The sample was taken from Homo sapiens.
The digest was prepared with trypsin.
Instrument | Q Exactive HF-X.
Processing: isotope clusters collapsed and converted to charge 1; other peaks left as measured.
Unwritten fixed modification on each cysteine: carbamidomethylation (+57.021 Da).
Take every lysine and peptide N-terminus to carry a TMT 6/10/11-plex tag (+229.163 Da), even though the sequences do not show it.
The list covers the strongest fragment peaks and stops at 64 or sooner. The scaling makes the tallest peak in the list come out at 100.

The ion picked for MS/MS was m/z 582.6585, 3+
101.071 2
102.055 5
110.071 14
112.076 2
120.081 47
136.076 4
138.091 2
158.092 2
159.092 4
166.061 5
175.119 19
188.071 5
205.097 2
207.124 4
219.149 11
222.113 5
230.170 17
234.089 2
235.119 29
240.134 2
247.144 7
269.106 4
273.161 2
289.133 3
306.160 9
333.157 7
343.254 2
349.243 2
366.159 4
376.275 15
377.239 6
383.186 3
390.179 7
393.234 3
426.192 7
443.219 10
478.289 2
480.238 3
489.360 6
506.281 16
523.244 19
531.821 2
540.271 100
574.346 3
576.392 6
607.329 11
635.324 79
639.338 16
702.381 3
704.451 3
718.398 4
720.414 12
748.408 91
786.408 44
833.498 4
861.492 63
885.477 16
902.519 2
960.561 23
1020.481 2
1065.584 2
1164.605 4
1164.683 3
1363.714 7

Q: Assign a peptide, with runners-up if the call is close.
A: FEELLVFVPHMR
Conf.: 0.99

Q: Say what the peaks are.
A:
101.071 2 none
102.055 5 Imm-E
110.071 14 Imm-H
112.076 2 none
120.081 47 Imm-F
136.076 4 none
138.091 2 none
158.092 2 y1-NH3
159.092 4 none
166.061 5 none
175.119 19 y1
188.071 5 none
205.097 2 none
207.124 4 internal PH-CO
219.149 11 internal VF-CO
222.113 5 y3²⁺
230.170 17 tag ion
234.089 2 none
235.119 29 internal PH
240.134 2 none
247.144 7 internal VF
269.106 4 internal HM
273.161 2 none
289.133 3 y2-NH3
306.160 9 y2
333.157 7 none
343.254 2 none
349.243 2 a1
366.159 4 internal PHM
376.275 15 none
377.239 6 b1
383.186 3 none
390.179 7 none
393.234 3 none
426.192 7 y3-NH3
443.219 10 y3
478.289 2 a2
480.238 3 none
489.360 6 none
506.281 16 b2
523.244 19 y4-NH3
531.821 2 none
540.271 100 y4
574.346 3 none
576.392 6 none
607.329 11 a3
635.324 79 b3
639.338 16 y5
702.381 3 none
704.451 3 none
718.398 4 none
720.414 12 a4
748.408 91 b4
786.408 44 y6
833.498 4 a5
861.492 63 b5
885.477 16 y7
902.519 2 none
960.561 23 b6
1020.481 2 none
1065.584 2 none
1164.605 4 none
1164.683 3 none
1363.714 7 none

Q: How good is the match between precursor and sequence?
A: theoretical_mz=582.6585; error=0.0 ppm.

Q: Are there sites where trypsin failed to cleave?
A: Missed sites: 0.

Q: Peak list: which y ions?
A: y1, y2, y3, y4, y5, y6 and y7.